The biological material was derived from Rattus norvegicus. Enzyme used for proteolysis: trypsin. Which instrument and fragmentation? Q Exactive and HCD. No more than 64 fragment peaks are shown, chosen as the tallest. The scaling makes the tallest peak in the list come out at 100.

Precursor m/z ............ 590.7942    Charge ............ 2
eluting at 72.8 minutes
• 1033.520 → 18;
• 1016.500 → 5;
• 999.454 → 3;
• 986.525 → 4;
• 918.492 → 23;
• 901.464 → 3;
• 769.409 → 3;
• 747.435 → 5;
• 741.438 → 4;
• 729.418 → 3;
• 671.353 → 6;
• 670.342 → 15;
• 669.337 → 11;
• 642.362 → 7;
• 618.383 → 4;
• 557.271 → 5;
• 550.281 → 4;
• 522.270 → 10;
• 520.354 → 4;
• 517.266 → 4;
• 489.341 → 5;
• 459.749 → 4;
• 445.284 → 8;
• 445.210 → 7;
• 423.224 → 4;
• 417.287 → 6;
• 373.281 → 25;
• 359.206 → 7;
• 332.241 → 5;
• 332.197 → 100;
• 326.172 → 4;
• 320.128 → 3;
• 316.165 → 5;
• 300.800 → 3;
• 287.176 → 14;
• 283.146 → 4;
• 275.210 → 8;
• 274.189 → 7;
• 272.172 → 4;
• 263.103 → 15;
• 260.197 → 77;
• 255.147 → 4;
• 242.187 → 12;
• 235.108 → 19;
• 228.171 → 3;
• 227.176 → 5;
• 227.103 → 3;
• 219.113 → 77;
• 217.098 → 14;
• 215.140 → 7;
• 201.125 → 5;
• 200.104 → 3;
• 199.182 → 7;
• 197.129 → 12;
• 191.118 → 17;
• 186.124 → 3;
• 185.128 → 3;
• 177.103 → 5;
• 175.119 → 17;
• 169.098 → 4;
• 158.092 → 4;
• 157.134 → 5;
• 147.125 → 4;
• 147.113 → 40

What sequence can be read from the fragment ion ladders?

The precursor at m/z 590.7942 with charge 2+ has a neutral mass of 1179.574 Da.

y ladder from the C-terminus, baseline water + proton = 19.018:
y1 147.113: +128.095 = K
y2 275.210: +128.097 = K
y4 489.341: +214.131 = maybe L/I + T; order not shown
y5 618.383: +129.042 = E
y6 747.435: +129.052 = E
y8 918.492: +171.057 = maybe G + N; order not shown
y9 1033.520: +115.028 = D
Delta mass, final y ion to intact peptide (MH+): 147.06 = F

b series read N-terminus first; origin at a proton (1.007):
b2 263.103: +262.096 = maybe D + F, or M + M; order not shown
b3 320.128: +57.025 = G

The complement of y 747.435 lies 114.03 from b 320.128: N

Sequence with mass gaps: FDGNEE(214.131 Da)KK.

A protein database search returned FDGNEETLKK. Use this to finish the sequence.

The gap of 214.131 is TL, calculated 214.132.
Calculated mass 1179.577 Da; observed 1179.574 Da.

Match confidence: near certain
Matched peaks: 147.113 is y1+, 918.492 is y8+, 235.108 is a2+, 1033.520 is y9+, 263.103 is b2+, 275.210 is y2+, 747.435 is y6+, 1016.500 is y9-NH3+, 489.341 is y4+, 618.383 is y5+, 517.266 is y9++, 459.749 is y8++, 320.128 is b3+, 901.464 is y8-NH3+, 729.418 is y6-H2O+